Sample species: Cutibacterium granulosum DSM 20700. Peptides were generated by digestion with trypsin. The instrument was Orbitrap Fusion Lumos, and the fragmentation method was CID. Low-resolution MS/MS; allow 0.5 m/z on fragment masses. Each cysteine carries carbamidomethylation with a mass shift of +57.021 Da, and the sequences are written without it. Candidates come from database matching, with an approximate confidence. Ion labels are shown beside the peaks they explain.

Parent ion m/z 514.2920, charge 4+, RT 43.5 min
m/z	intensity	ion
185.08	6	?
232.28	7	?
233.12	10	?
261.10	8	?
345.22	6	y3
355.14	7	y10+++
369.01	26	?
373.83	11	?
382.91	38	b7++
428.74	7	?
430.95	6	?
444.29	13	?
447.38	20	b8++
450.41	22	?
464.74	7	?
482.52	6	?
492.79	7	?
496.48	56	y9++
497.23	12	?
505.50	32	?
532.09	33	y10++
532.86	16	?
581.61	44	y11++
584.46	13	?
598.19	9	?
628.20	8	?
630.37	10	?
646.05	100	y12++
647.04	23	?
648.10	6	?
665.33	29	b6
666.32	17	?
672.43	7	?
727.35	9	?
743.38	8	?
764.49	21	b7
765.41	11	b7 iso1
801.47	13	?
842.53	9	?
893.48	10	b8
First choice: EHGLDLVEVAPQARPPVVK, probability 0.90
Modified residues: none; Precursor mass error: +3.3 ppm; Explained intensity: 53%; Bonds covered: 6 of 18; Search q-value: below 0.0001; Source protein: Translation initiation factor IF-3 (infC, A0A9X5LSJ3); Position in protein: 30-48; Species: Cutibacterium granulosum; Measured neutral mass: 2053.139 Da; Residues whose order the peaks leave open: E1-L6, P11-P16, V17-K19